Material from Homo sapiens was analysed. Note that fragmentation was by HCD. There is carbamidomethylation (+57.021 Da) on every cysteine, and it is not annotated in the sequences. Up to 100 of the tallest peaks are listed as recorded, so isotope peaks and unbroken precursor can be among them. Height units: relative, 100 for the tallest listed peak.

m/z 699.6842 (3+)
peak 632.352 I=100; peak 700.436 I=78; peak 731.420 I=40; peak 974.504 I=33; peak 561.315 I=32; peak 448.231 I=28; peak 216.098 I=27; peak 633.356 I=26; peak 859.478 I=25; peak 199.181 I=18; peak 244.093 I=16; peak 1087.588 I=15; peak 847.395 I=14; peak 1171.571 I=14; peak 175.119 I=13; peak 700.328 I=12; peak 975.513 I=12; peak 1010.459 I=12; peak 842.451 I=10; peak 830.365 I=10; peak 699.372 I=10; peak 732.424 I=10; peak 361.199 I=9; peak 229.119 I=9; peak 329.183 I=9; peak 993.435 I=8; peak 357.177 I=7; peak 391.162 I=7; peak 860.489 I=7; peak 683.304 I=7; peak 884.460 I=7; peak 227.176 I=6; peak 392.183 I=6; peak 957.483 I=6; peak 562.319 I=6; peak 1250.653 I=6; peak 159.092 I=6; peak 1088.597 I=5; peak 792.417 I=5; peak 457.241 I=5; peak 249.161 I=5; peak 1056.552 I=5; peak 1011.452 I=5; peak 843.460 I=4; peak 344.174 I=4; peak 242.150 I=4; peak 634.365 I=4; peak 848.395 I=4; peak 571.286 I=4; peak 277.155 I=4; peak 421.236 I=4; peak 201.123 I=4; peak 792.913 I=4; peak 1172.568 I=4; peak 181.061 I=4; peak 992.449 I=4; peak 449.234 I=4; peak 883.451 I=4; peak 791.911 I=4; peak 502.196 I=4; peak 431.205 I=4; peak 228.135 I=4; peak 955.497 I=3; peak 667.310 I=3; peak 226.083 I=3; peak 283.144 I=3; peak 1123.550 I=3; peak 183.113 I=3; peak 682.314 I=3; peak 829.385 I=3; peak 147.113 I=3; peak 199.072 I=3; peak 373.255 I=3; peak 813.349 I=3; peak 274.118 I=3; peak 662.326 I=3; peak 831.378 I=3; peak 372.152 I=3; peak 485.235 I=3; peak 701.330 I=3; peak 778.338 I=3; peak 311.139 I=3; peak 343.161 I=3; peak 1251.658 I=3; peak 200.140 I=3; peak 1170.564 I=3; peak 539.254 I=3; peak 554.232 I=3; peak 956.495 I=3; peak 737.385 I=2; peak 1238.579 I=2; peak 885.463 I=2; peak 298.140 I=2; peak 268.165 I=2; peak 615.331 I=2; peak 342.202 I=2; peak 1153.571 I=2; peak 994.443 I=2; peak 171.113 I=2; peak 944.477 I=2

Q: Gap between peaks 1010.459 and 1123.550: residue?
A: The two peaks differ by 113.091; this matches leucine or isoleucine (L/I), residue mass 113.084.

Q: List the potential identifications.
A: SQLQNEFYLDQVALSWR
Confidence: confident, 99%

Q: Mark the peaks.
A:
y1 175.119
y2 361.199
y3 448.231
y4 561.315
y5 632.352
y6 731.420
y7 859.478
y8 974.504
y9 1087.588
y10 1250.653
b2 216.098
b3 329.183
b4 457.241
b5 571.286
b7 847.395
b8 1010.459
b9 1123.550
b10 1238.579
y2-NH3 344.174
y3-NH3 431.205
y5-NH3 615.331
y7-NH3 842.451
y7-H2O++ 421.236
y8-NH3 957.483
b2-NH3 199.072
b6-H2O 682.314
b6-NH3 683.304
b7-H2O 829.385
b7-NH3 830.365
b8-H2O 992.449
b8-NH3 993.435
VA internal 171.113
LS-H2O internal 183.113
QV-CO internal 200.140
LS internal 201.123
NE-H2O internal 226.083
QV internal 228.135
LD internal 229.119
QL internal 242.150
NE internal 244.093
YL-CO internal 249.161
SW internal 274.118
YL internal 277.155
FY-CO internal 283.144
FY internal 311.139
DQV internal 343.161
LDQ internal 357.177
QNE internal 372.152
NEF internal 391.162
YLD internal 392.183
LQNE internal 485.235
FYLD internal 539.254
Imm-W 159.092
y3 13C 449.234
y4 13C 562.319
y5 13C 633.356
y5 13C2 634.365
y6 13C 732.424
y7-NH3 13C 843.460
b7 13C 848.395
y7 13C 860.489
y8 13C 975.513
b8-NH3 13C 994.443
y9 13C 1088.597
y10 13C 1251.658

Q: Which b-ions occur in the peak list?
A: b2, b3, b4, b5, b7, b8, b9 and b10.

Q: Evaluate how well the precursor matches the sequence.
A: The computed m/z is 699.6848; the error is therefore -0.9 ppm.

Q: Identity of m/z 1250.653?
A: m/z 1250.653 is identified as y10, representing the last 10 residues (YLDQVALSWR), charge 1+.